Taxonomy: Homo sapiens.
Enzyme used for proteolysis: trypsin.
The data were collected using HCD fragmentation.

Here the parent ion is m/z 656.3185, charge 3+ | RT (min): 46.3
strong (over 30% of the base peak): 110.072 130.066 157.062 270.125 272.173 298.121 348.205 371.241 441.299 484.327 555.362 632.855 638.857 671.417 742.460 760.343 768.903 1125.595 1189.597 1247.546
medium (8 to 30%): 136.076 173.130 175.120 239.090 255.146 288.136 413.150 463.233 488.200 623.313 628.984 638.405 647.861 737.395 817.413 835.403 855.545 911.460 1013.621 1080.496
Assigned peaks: imm(H) 110.072, y1 175.120, y2-17 255.146, y2 272.173, a2 288.136, b2-18 298.121, PLH internal 348.205, y3 371.241, b3-18 413.150, DPLH internal 463.233, y4 484.327, PSSTD internal 488.200, y5 555.362, y6-64 638.405, b6-18 760.343, y14^2 768.903, y11-64 1125.595, y11 1189.597, b11-18 1247.546
Leading candidate: EWDPLHPSSTDM[Oxidation]ALVPR
Certainty: high
Modified residues: oxidation on M12 | Formula: C86H131N23O28S | Monoisotopic mass: 1965.9255 Da | Intensity explained: 54% | Cleavages seen: 7 of 16 | Organism: Homo sapiens | Precursor neutral mass: 1965.934 Da | Stretches of unproven order: E1-D3, P4-H6, P7-M12